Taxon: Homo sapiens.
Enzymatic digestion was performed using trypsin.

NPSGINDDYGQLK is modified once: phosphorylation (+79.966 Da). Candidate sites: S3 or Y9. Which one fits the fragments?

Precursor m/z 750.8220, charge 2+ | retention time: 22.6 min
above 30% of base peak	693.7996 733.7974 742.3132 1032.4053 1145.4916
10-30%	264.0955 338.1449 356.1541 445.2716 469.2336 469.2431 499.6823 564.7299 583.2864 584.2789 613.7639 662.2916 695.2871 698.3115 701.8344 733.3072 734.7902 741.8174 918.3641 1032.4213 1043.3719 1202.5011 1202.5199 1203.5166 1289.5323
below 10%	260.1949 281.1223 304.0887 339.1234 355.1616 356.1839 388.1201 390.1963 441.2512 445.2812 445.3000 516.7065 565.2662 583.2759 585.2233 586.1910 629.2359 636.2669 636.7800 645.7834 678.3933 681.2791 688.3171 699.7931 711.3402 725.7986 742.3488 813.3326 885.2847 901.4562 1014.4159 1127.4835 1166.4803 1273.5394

b4+ at 356.1541, y8+ at 1032.4053 and y9+ at 1145.4916: consistent with Y9, not with S3. So it is Y9: NPSGINDDY[+79.9663]GQLK.

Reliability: very high
Peak identities:
260.1949	y2+
445.2812	y4+
688.3171	y5+
918.3641	y7+
1032.4053	y8+
516.7065	y8++
1145.4916	y9+
1202.5011	y10+
1289.5323	y11+
693.7996	y12++
356.1541	b4+
469.2431	b5+
583.2864	b6+
698.3115	b7+
813.3326	b8+
1127.4835	y9-H2O+
564.7299	y9-NH3++
636.2669	y11-H2O++
281.1223	b3-H2O+
338.1449	b4-H2O+
339.1234	b4-NH3+
565.2662	b6-H2O+
681.2791	b7-NH3+
701.8344	parent-H3PO4++
741.8174	parent-H2O++
742.3132	parent-NH3++